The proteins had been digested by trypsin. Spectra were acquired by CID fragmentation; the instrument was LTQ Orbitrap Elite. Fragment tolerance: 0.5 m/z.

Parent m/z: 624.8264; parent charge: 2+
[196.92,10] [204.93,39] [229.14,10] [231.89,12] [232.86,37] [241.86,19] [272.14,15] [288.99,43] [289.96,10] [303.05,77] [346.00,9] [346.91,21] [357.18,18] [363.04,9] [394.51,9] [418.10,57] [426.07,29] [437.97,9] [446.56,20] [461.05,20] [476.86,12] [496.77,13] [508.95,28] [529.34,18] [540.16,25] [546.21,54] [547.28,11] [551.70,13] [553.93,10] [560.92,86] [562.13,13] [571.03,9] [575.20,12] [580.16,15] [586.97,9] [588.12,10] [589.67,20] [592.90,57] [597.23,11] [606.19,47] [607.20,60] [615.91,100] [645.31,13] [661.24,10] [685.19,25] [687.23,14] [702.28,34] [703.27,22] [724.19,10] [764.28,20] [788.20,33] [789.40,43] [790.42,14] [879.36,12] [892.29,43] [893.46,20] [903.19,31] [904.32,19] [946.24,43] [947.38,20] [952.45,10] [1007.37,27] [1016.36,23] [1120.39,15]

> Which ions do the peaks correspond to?
y2	303.05
b4	357.18
y3	418.10
y8^2	446.56
y4	546.21
y4 isotope	547.28
b11^2 or y10-18^2	551.70
y10^2	560.92
precursor-18^2	615.91
y5	645.31
b8-18	685.19
y6	702.28
y7	789.40
y7 isotope	790.42
y8	892.29
y8 isotope	893.46
b10	946.24
b10 isotope	947.38
y9	1007.37
y10	1120.39

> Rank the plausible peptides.
1) GALDCSGVKDRK | 0.99